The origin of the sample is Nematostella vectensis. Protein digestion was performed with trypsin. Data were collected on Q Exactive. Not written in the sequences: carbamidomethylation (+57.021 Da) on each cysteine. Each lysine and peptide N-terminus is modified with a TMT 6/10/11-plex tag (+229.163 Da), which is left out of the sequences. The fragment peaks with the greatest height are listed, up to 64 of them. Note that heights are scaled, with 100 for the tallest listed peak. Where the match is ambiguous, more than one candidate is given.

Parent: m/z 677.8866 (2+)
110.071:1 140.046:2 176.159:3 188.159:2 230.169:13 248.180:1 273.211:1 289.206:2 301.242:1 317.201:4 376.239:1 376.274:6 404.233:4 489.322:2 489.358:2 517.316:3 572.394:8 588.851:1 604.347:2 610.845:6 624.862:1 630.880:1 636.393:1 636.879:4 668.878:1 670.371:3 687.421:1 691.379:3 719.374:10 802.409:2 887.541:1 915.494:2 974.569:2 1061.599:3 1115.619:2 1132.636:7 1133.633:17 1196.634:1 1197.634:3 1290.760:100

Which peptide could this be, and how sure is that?
1. SSLSDM(ox)LK (confidence 0.99)

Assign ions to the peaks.
230.169 whole tag; 719.374 b5; 572.394 y3-CH4SO; 376.274 y1; 317.201 b1; 404.233 b2; 517.316 b3; 691.379 a5; 974.569 y7-CH4SO; 802.409 b6-CH4SO; 489.358 y2; 604.347 b4; 915.494 b7-CH4SO; 289.206 a1; 489.322 a3; 687.421 y4-CH4SO; 636.393 y3; 668.878 p-H2O++; 887.541 y6-CH4SO; 376.239 a2

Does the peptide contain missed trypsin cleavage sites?
No missed sites.

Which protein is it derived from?
FAS1 domain-containing protein (NEMVEDRAFT_v1g238669, A7RJ38), residues 544 to 551.

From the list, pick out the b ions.
b1, b2, b3, b4 and b5.